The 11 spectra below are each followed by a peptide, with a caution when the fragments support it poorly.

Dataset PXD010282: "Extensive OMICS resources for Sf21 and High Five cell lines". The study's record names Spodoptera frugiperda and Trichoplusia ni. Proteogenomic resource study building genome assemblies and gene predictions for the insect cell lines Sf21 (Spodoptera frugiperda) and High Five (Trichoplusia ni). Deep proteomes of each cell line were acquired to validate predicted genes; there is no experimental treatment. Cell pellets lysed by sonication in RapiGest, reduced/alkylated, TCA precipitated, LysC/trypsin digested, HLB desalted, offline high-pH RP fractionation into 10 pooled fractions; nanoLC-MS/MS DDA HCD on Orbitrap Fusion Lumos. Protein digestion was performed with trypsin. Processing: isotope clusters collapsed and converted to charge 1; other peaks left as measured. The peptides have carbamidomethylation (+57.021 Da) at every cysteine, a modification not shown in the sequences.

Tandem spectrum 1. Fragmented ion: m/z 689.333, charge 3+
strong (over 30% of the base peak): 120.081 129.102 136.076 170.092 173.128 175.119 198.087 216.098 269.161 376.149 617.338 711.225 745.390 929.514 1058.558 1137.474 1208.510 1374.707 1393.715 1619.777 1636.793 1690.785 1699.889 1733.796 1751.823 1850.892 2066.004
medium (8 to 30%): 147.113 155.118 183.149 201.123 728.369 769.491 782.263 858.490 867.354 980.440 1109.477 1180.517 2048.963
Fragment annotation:
175.119	y1 +R
617.338	y5
745.390	y6 +Q
929.514	y8 +AL
1058.558	y9 +E
1636.793	y14
1751.823	y15 +D
1850.892	y16 +V
216.098	b3 +GGT
711.225	b7
782.263	b8 +A
1137.474	b11 +LIE
1208.510	b12 +A
728.369	y6-NH3
1619.777	y14-NH3
198.087	b3-H2O
1109.477	a11
1180.517	a12
173.128	internal TV-CO
201.123	internal TV
Match: GGTVDQDALIEALQNNTIR with a calcium ion in place of two protons (+37.947 Da) (unlocalised) (0.90)

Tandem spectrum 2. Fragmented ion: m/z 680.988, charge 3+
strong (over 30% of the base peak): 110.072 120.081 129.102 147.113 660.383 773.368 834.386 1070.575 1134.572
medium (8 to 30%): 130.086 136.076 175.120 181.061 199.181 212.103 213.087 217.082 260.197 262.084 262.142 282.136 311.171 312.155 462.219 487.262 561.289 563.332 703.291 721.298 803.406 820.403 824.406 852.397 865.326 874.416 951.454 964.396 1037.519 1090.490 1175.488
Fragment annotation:
147.113	y1 +K
262.142	y2 +D
462.219	y4 +AE
561.289	y5 +V
773.368	y7 +PD
874.416	y8 +T
1090.490	y10 +SE
852.397	b7
129.102	y1-H2O
130.086	y1-NH3
721.298	b6-H2O
834.386	b7-H2O
824.406	a7
312.155	internal PDV
Match: IRS(ph)NTSIVSETPDVAEDK (0.60); IRSNT(ph)SIVSETPDVAEDK (0.15); IRSNTS(ph)IVSETPDVAEDK (0.10)
Same sequence; the site is what is uncertain.

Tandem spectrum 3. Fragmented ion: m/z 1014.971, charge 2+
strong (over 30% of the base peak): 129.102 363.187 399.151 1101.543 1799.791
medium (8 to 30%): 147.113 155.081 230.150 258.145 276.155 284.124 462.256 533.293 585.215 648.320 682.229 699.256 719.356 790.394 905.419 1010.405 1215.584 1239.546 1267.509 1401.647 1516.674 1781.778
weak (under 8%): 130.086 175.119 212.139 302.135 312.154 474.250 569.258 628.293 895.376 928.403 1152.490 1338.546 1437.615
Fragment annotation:
147.113	y1 +K
276.155	y2 +E
363.187	y3 +S
462.256	y4 +V
533.293	y5 +A
648.320	y6 +D
719.356	y7 +A
790.394	y8 +A
905.419	y9 +D
1101.543	y11 +PV
1215.584	y12 +N
1401.647	y14 +GE
1516.674	y15 +N(deam)
1799.791	y18 +PGE
230.150	b2 +TK
628.293	b6
928.403	b9 +GEN
1239.546	b12 +PVD
129.102	y1-H2O
130.086	y1-NH3
258.145	y2-H2O
1781.778	y18-H2O
212.139	b2-H2O
155.081	internal PG
284.124	internal PGE
312.154	internal PVD
399.151	internal PGEN(deam)
569.258	internal PVDAAD
585.215	internal PGEN(deam)GE
Match: TKPGEN(deam)GENPVDAADAVSEK (0.99)
Theoretical neutral mass: 2027.9284 Da
Cleavages seen: 14 of 19
Order taken from the database: T1-K2, P3-E5, G7-E8, P10-V11

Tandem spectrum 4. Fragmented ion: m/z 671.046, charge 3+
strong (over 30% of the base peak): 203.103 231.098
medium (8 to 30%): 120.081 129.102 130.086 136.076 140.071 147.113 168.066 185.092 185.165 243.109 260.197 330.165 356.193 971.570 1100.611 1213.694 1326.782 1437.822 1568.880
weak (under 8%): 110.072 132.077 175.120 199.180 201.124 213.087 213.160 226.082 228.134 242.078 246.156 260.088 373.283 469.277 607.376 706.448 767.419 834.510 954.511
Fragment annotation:
147.113	y1 +K
260.197	y2 +L
373.283	y3 +I
607.376	y5 +SF
706.448	y6 +V
834.510	y7 +Q
971.570	y8 +H
1100.611	y9 +E
1213.694	y10 +I
1326.782	y11 +I
1568.880	y13 +NQ
231.098	b2 +TE
330.165	b3 +V
129.102	y1-H2O
130.086	y1-NH3
1437.822	y12-NH3
213.087	b2-H2O
203.103	a2
185.165	internal VL-CO
213.160	internal VL
228.134	internal LN
243.109	internal NQ
356.193	internal LNQ
469.277	internal LNQI
110.072	H immonium
120.081	F immonium
Match: TEVLNQIIEHQVSFILK (0.75)

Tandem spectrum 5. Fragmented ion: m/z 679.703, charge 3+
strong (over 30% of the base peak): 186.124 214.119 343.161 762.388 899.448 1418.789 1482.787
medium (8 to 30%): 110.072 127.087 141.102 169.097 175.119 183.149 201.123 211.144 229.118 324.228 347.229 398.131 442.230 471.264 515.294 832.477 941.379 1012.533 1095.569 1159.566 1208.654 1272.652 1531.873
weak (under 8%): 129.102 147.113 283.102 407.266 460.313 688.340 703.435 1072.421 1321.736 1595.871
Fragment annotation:
175.119	y1 +R
515.294	y5
762.388	y7 +GW(kyn)
899.448	y8 +H
1012.533	y9 +I
1159.566	y10 +M(ox)
1272.652	y11 +L
1482.787	y13 +PL
1595.871	y14 +L
214.119	b2 +NV
343.161	b3 +E
442.230	b4 +V
688.340	y6-NH3
1095.569	y10-CH4SO
1208.654	y11-CH4SO
1321.736	y12-CH4SO
1418.789	y13-CH4SO
1531.873	y14-CH4SO
186.124	a2
183.149	internal LP-CO
201.123	internal VE-CO
211.144	internal LP
229.118	internal VE
324.228	internal LPL
471.264	internal PLLM(ox)
110.072	H immonium
Match: NVEVLPLLM(ox)IHGW(kyn)PGSVR (0.90)
Theoretical neutral mass: 2036.0877 Da
Cleavages seen: 11 of 17
Order taken from the database: N1-V2, P6-L7, G12-W13, P14-V17

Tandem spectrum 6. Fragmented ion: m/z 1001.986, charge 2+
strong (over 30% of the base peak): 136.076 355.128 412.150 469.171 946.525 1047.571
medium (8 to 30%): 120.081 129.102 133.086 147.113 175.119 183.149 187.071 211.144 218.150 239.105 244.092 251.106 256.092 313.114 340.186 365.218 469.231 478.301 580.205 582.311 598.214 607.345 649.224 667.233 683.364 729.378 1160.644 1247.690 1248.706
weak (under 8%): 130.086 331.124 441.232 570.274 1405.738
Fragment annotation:
147.113	y1 +K
218.150	y2 +A
365.218	y3 +F
478.301	y4 +L
607.345	y5 +E
946.525	y8 +PLE
1047.571	y9 +T
1247.690	y11 +SI
355.128	b2 +(fo)-YY
412.150	b3 +G
469.171	b4 +G
598.214	b5 +E
129.102	y1-H2O
130.086	y1-NH3
580.205	b5-H2O
667.233	b6-H2O
183.149	internal PL-CO
187.071	internal GE
211.144	internal PL
244.092	internal GGE
331.124	internal GGES
340.186	internal PLE
441.232	internal TPLE
469.231	internal PLEE
582.311	internal PLEEL
729.378	internal PLEELF
120.081	F immonium
136.076	Y immonium
Match: (fo)-YYGGESASITPLEELFAK (0.90)
Theoretical neutral mass: 2001.9571 Da
Cleavages seen: 12 of 17
Order taken from the database: Y1-Y2, S6-A7, S8-I9, P11-E13

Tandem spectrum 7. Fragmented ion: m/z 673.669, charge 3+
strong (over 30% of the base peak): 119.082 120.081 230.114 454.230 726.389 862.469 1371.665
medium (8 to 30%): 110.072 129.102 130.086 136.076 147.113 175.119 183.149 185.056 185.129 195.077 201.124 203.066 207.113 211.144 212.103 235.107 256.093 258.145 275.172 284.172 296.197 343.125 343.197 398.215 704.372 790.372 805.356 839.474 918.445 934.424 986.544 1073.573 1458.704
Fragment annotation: no ion series assigned
Match: unassigned

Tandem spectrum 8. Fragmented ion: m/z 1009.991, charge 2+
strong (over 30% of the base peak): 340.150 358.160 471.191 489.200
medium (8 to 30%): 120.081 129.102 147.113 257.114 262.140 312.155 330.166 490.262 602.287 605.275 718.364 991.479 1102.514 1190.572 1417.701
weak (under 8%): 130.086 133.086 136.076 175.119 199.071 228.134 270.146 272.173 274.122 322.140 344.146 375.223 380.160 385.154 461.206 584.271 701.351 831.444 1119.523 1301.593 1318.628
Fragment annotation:
147.113	y1 +K
262.140	y2 +D
375.223	y3 +L
605.275	y5 +DD
718.364	y6 +L
831.444	y7 +L
991.479	y8 +C
1119.523	y9 +Q
1190.572	y10 +A
1318.628	y11 +Q
1417.701	y12 +V
257.114	b2 +(fo)-ID
358.160	b3 +T
489.200	b4 +M
602.287	b5 +I
701.351	b6 +V
129.102	y1-H2O
130.086	y1-NH3
1102.514	y9-NH3
1301.593	y11-NH3
340.150	b3-H2O
471.191	b4-H2O
584.271	b5-H2O
330.166	a3
461.206	a4
228.134	internal VQ
274.122	internal CL
344.146	internal LDD
Match: (fo)-IDTMIVQAQCLLDDLDK (0.90)
Theoretical neutral mass: 2017.9700 Da
Cleavages seen: 14 of 16
Order taken from the database: I1-D2

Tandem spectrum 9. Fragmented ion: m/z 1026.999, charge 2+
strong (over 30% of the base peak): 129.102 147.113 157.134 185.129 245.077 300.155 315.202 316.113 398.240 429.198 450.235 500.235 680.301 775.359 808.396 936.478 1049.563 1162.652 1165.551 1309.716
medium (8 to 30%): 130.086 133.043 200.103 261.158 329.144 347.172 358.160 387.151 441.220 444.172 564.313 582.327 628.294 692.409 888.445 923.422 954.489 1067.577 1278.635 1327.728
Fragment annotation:
147.113	y1 +K
315.202	y3 +PA
680.301	y6 +PST(ph)
808.396	y7 +K
923.422	y8 +D
1165.551	y10 +IE
1278.635	y11 +L
185.129	b2 +AL
300.155	b3 +D
429.198	b4 +E
500.235	b5 +A
628.294	b6 +Q
775.359	b7 +F
888.445	b8 +L
129.102	y1-H2O
130.086	y1-NH3
398.240	y4-H3PO4
582.327	y6-H3PO4
954.489	y9-H3PO4
1067.577	y10-H3PO4
1327.728	y12-H3PO4
157.134	a2
200.103	internal AQ
245.077	internal DE
261.158	internal FL
316.113	internal DEA
329.144	internal EAQ
347.172	internal AQF
358.160	internal LDE
444.172	internal DEAQ
Match: ALDEAQFLIEDKPST(ph)PAK (0.90); ALDEAQFLIEDKPS(ph)TPAK (0.05)
Same sequence; the site is what is uncertain.
Theoretical neutral mass: 2051.9817 Da
Cleavages seen: 12 of 17
Order taken from the database: A1-L2, I9-E10, P13-T15, P16-A17

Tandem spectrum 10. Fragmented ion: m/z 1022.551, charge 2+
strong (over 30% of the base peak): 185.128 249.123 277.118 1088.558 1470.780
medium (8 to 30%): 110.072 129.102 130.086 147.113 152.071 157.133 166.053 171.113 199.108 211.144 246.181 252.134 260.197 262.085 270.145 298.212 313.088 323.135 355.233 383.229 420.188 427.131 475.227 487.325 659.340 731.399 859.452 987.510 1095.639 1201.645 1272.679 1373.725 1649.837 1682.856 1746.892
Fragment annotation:
147.113	y1 +K
246.181	y2 +V
487.325	y4 +QL
731.399	y6 +ED
859.452	y7 +Q
987.510	y8 +Q
1088.558	y9 +T
1201.645	y10 +I
1272.679	y11 +A
1373.725	y12 +T
1470.780	y13 +P
1746.892	y15 +P(ox)Y
185.128	b2 +AL
298.212	b3 +L
129.102	y1-H2O
130.086	y1-NH3
157.133	a2
171.113	internal PT-CO
199.108	internal PT
249.123	internal P(ox)Y-CO
252.134	internal PTA-H2O
270.145	internal PTA
277.118	internal P(ox)Y
383.229	internal PTAI
659.340	internal P(ox)YPTAI
Match: ALLP(ox)YPTAITQQEDQLVK (0.60)

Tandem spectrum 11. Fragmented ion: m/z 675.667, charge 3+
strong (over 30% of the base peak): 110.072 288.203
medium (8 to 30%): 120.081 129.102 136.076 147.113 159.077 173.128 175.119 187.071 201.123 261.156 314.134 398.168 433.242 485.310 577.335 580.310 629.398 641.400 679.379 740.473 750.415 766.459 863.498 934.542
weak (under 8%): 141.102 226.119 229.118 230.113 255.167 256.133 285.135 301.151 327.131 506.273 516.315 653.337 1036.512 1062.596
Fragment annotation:
175.119	y1 +R
288.203	y2 +I
516.315	y4 +ID
629.398	y5 +I
766.459	y6 +H
255.167	b2 +(fo)-II
506.273	b4 +NH
653.337	b5 +F
201.123	internal ID-CO
229.118	internal ID
285.135	internal HF
110.072	H immonium
120.081	F immonium
Match: (fo)-IINHFSEM(ox)NEHIIDIR (0.85)
Theoretical neutral mass: 2023.9786 Da
Cleavages seen: 8 of 15
Order taken from the database: I1-I2, N3-H4, S6-E10, I13-D14